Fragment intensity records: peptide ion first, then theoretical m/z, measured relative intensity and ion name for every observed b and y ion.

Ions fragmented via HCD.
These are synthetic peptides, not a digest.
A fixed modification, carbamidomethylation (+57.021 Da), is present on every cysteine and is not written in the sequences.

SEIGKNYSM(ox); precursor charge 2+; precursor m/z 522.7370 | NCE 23
166.053	31	y1
217.082	100	b2
253.085	16	y2
330.166	20	b3
387.187	3	b4
414.700	76	y7²⁺
416.149	3	y3
479.221	3	y8²⁺
515.282	2	b5
530.192	3	y4
629.325	3	b6
658.286	8	y5
715.308	100	y6
792.389	14	b7
828.392	98	y7
879.421	23	b8

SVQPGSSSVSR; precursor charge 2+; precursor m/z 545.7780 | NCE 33
175.119	4	y1
187.108	15	b2
262.151	4	y2
315.166	8	b3
361.219	2	y3
388.698	9	y8²⁺
448.251	5	y4
535.283	6	y5
622.315	2	y6
679.337	12	y7
776.390	100	y8
904.448	8	y9

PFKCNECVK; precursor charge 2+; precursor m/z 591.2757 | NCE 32
147.113	58	y1
245.128	37	b2
246.181	8	y2
406.212	10	y3
469.215	50	y7²⁺
533.254	10	b4
535.254	7	y4
542.749	60	y8²⁺
649.297	20	y5
776.340	12	b6
809.328	87	y6
937.423	100	y7
1035.439	13	b8
1084.491	39	y8

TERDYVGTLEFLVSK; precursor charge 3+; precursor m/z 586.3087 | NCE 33
147.113	16	y1
234.145	65	y2
251.616	4	b4²⁺
333.148	7	b5²⁺
333.213	45	y3
382.682	1	b6²⁺
387.199	5	b3
418.250	3	y7²⁺
446.297	29	y4
461.717	5	b8²⁺
502.226	32	b4
518.259	1	b9²⁺
582.780	1	b10²⁺
593.366	76	y5
665.289	98	b5
722.408	100	y6
764.357	54	b6
821.379	43	b7
835.492	38	y7
922.427	44	b8
936.540	12	y8
993.562	30	y9
1035.510	7	b9
1164.553	9	b10
1311.622	1	b11

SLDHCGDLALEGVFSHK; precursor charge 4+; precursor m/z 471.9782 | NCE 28
147.113	8	y1
201.123	21	b2
259.640	9	y4²⁺
284.172	18	y2
309.174	5	y5²⁺
335.634	3	b6²⁺
337.685	15	y6²⁺
371.204	24	y3
393.148	10	b7²⁺
402.206	12	y7²⁺
449.690	7	b8²⁺
453.209	3	b4
458.748	24	y8²⁺
485.208	13	b9²⁺
494.267	18	y9²⁺
518.272	74	y4
523.921	3	y14³⁺
550.809	4	y10²⁺
562.263	22	y15³⁺
599.958	8	y16³⁺
606.272	1	b11²⁺
613.240	2	b5
617.341	16	y5
636.833	1	y12²⁺
670.261	5	b6
674.362	100	y6
716.848	5	y13²⁺
803.405	67	y7
898.372	23	b8
916.489	20	y8
969.409	41	b9
987.526	4	y9
1082.494	4	b10
1268.558	2	b12

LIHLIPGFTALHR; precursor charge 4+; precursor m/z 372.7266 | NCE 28
156.593	3	y2²⁺
175.119	18	y1
213.135	3	y3²⁺
227.175	2	b2
239.163	2	b4²⁺
248.653	2	y4²⁺
299.177	10	y5²⁺
300.168	52	y8³⁺
312.178	28	y2
364.234	100	b3
372.711	9	y6²⁺
401.222	17	y7²⁺
421.244	2	y11³⁺
425.262	27	y3
449.748	56	y8²⁺
477.318	53	b4
496.299	38	y4
590.402	11	b5
597.347	48	y5
744.415	19	y6
801.437	42	y7
898.489	2	y8

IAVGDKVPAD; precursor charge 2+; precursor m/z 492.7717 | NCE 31
134.045	9	y1
185.128	100	b2
205.082	2	y2
284.197	7	b3
302.135	50	y3
341.218	1	b4
390.734	1	b8²⁺
400.711	10	y8²⁺
426.253	7	b9²⁺
436.230	2	y9²⁺
456.245	1	b5
529.298	3	y5
584.340	3	b6
644.325	7	y6
683.409	14	b7
701.346	40	y7
800.415	30	y8
851.499	2	b9
871.452	17	y9

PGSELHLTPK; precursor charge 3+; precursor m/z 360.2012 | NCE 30
147.113	37	y1
155.081	16	b2
242.114	11	b3
244.166	100	y2
298.182	23	y5²⁺
311.153	59	b6²⁺
345.213	32	y3
354.724	10	y6²⁺
367.695	22	b7²⁺
371.156	33	b4
418.219	19	b8²⁺
419.245	3	y7²⁺
458.297	12	y4
462.761	9	y8²⁺
466.745	1	b9²⁺
484.240	20	b5
491.272	22	y9²⁺
595.356	23	y5
621.299	28	b6
708.440	12	y6
734.383	3	b7
835.431	4	b8
837.483	6	y7

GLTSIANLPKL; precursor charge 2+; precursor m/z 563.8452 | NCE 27
132.102	2	y1
171.113	32	b2
260.197	12	y2
272.160	20	b3
357.250	87	y3
359.193	7	b4
384.753	6	y7²⁺
428.269	3	y8²⁺
472.277	5	b5
478.792	27	y9²⁺
498.298	3	b10²⁺
543.314	3	b6
584.377	23	y5
655.414	100	y6
657.357	2	b7
768.498	49	y7
770.441	13	b8
855.530	75	y8
867.493	2	b9
956.578	71	y9

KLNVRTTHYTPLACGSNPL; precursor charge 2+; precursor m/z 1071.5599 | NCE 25
229.155	11	y2
928.456	22	y9
957.486	100	b17²⁺
1214.664	11	b10

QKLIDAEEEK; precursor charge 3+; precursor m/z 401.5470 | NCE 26
147.113	38	y1
276.155	45	y2
335.200	31	b6²⁺
370.245	19	b3
405.198	47	y3
483.329	5	b4
534.241	72	y4
537.787	6	y9²⁺
598.356	5	b5
605.278	76	y5
720.305	100	y6
833.389	27	y7
946.473	16	y8

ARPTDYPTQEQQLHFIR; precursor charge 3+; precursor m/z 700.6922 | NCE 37
175.119	21	y1
228.146	12	b2
286.669	10	y4²⁺
288.203	11	y2
343.211	1	y5²⁺
352.672	2	b6²⁺
401.198	5	b7²⁺
426.246	1	b4
435.271	28	y3
451.722	4	b8²⁺
515.751	2	b9²⁺
541.273	100	b5
572.330	38	y4
580.273	3	b10²⁺
644.302	1	b11²⁺
685.414	25	y5
698.870	2	y11²⁺
704.336	80	b6
780.402	1	y12²⁺
801.389	1	b7
813.473	20	y6
902.437	11	b8
941.532	18	y7
1030.495	8	b9
1070.574	18	y8
1159.538	8	b10
1198.633	7	y9
1287.596	2	b11
1299.680	5	y10
1396.733	3	y11
1415.655	1	b12
1528.739	1	b13

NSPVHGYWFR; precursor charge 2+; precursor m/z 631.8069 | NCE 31
175.119	18	y1
202.082	14	b2
299.135	14	b3
322.187	4	y2
398.203	4	b4
433.209	100	y6²⁺
482.743	11	y7²⁺
508.267	10	y3
531.269	84	y8²⁺
535.262	6	b5
574.785	23	y9²⁺
592.284	3	b6
671.330	13	y4
728.352	87	y5
755.347	2	b7
865.410	81	y6
941.426	1	b8
964.479	20	y7
1061.532	48	y8
1148.564	1	y9